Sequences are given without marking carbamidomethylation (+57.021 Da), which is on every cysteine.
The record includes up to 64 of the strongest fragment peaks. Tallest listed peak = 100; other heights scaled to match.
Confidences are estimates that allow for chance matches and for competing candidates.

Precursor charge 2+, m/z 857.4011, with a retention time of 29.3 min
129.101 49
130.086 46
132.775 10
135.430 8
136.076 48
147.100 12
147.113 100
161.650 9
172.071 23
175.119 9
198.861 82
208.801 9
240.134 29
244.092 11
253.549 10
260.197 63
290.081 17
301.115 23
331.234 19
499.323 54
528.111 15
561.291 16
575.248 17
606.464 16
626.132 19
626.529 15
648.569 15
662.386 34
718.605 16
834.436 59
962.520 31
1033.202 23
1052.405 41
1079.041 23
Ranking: {"GNECYQKGDYPAAIK": "near certain"}
Chemical formula: C74H112N20O25S
Theoretical neutral mass: 1712.7828 Da
Precursor mass error: +2.8 ppm
Share of listed intensity explained: 67%
Backbone bonds with an ion: 9 of 14
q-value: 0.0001
Species: Schistosoma mansoni
Order taken from the database: G1-N2, C4-Q6, G8-D9, P11-A12
Peak assignments:
- y1+, 147.113
- y2+, 260.197
- y3+, 331.234
- y5+, 499.323
- y6+, 662.386
- y8+, 834.436
- y9+, 962.520
- b2+, 172.071
- b3+, 301.115
- b9+, 1052.405
- y1-H2O+, 129.101
- y1-NH3+, 130.086
- internal PAA, 240.134
- internal NE, 244.092
- internal EC, 290.081
- Imm-Y, 136.076

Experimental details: Sample: Schistosoma mansoni. Experimental condition: material: esophageal fragment; time: adult, 45 days after mouse infection. Digestion protease: trypsin.